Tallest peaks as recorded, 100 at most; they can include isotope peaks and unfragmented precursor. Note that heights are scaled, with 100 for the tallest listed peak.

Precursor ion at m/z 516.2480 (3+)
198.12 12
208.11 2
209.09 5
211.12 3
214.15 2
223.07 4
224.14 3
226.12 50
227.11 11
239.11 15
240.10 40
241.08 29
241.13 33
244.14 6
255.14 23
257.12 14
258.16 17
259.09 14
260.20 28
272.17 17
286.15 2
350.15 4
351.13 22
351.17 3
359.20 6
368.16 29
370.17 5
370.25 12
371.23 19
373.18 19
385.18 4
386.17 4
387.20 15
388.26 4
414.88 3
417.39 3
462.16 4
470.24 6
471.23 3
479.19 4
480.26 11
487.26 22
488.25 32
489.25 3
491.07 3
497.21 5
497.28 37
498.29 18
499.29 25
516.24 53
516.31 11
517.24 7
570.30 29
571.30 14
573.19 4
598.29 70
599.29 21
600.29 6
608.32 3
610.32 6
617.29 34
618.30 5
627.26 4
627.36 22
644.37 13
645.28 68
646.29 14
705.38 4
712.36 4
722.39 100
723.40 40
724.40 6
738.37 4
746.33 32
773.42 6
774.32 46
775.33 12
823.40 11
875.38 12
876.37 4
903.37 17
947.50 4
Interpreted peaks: 260.20 y2 | 388.26 y3 | 644.37 y5 | 773.42 y6 | 258.16 b2 | 387.20 b3 | 645.28 b5 | 774.32 b6 | 903.37 b7 | 370.25 y3-H2O | 371.23 y3-NH3 | 499.29 y4-NH3 | 627.36 y5-NH3 | 241.13 b2-NH3 | 370.17 b3-NH3 | 359.20 a3 | 617.29 a5 | 746.33 a6 | 875.38 a7 | 368.16 internal-EQQ-H2O | 385.18 internal-QQQ | 386.17 internal-EQQ | 646.29 b5 iso1 | 775.33 b6 iso1
Proposed peptide: TREEEEEQQQLK (0.99)
Modified residues: none
Formula: C62H103N19O27
Monoisotopic mass: 1545.7271 Da
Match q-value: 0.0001
Order not fixed by the main ion series: T1-R2, L11-K12
Probable second peptide in the scan: SREPQPQPQPQPR (3+), giving 244.14 b2 | 272.17 y2 | 373.18 b3 | 470.24 b4 | 497.28 y4 | 598.29 b5 | 722.39 y6 | 823.40 b7 | 947.50 y8

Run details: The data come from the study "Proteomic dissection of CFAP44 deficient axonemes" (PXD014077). Material from Leishmania mexicana MHOM/GT/2001/U1103 was analysed. Experimental condition: strain: MHOM/GT/2001/U1103 Cas9 T7; material: flagellar skeletons (axonemes) of promastigotes; genotype: parental (Cas9 T7); extract: detergent- and salt-insoluble flagellar skeleton fraction. The proteins underwent trypsin digestion. Fragmentation by HCD; spectra measured on Q Exactive.